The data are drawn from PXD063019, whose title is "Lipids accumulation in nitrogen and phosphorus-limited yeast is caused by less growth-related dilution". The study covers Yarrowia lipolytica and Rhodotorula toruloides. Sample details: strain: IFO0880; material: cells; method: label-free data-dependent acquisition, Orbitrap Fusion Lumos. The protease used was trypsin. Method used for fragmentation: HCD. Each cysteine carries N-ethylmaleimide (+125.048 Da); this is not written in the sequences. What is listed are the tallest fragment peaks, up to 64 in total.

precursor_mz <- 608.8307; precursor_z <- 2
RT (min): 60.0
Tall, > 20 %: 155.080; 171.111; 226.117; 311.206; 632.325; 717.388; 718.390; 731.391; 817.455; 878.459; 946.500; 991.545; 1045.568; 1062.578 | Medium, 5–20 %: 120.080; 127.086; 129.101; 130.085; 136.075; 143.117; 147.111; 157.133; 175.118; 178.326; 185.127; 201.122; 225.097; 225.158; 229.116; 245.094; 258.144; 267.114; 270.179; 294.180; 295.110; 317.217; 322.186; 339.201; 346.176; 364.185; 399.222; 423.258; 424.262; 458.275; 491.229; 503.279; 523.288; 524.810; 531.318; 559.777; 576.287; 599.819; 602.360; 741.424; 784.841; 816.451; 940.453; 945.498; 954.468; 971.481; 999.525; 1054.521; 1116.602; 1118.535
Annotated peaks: 120.080: imm(F), 127.086: a2, 129.101: y1-H2O, 130.085: y1-NH3, 147.111: y1, 155.080: b2, 226.117: b3, 311.206: a4, 317.217: y3, 339.201: b4, 503.279: y5, 599.819: p-H2O^2, 632.325: y6, 731.391: y7, 878.459: y8, 991.545: y9, 1062.578: y10
Match: GPALFVEGEGLK
Assignment confidence: confident
Not ruled out: none
Mods: none; Chemical formula: C56H89N13O17; Precursor mass error: -2.5 ppm; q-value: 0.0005; Order not fixed by the main ion series: G1-P2, G8-E9, G10-L11
Likely co-fragmented peptide: VAVEVDASGLVR, charge 2, m/z 607.84; its peaks: 171.111: b2, 175.118: y1, 270.179: b3, 399.222: b4, 531.318: y5, 602.360: y6, 717.388: y7, 816.451: y8, 945.498: y9